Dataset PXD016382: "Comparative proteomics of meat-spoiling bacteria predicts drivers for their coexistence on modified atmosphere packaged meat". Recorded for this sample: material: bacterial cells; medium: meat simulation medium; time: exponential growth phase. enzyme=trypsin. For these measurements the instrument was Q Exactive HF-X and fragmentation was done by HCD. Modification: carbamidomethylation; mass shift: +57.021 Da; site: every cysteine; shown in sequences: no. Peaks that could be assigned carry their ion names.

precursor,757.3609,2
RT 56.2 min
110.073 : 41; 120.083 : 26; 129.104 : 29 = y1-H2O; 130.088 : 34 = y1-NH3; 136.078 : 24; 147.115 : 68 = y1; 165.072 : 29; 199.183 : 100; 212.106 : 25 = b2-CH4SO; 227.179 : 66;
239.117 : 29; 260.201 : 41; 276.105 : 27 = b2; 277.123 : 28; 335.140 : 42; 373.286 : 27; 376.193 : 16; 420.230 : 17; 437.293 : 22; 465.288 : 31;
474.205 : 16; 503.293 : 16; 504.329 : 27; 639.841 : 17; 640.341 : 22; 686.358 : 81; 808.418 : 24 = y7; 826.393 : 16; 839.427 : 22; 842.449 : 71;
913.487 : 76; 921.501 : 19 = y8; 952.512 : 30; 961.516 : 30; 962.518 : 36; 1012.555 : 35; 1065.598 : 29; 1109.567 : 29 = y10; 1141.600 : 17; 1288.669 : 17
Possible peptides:
  M(ox)QEGMLSLMQMAK, probability 90%
Modified residues: oxidation on M1; Mass error: +17.4 ppm; Share of listed intensity explained: 19%; Bonds covered: 5 of 12; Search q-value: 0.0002; From protein: Acetyl-coenzyme A carboxylase carboxyl transferase subunit beta (accD, A0A291C1B9); Protein positions: 157-169; Species: Brochothrix thermosphacta; Observed mass: 1512.707 Da
Likely also present: ILFEVAGVPEDVAR (2+, m/z 757.93): 227.18 b2, 503.29 b4, 686.36 y6, 842.45 y8, 913.49 y9, 1012.56 y10, 1141.60 y11, 1288.67 y12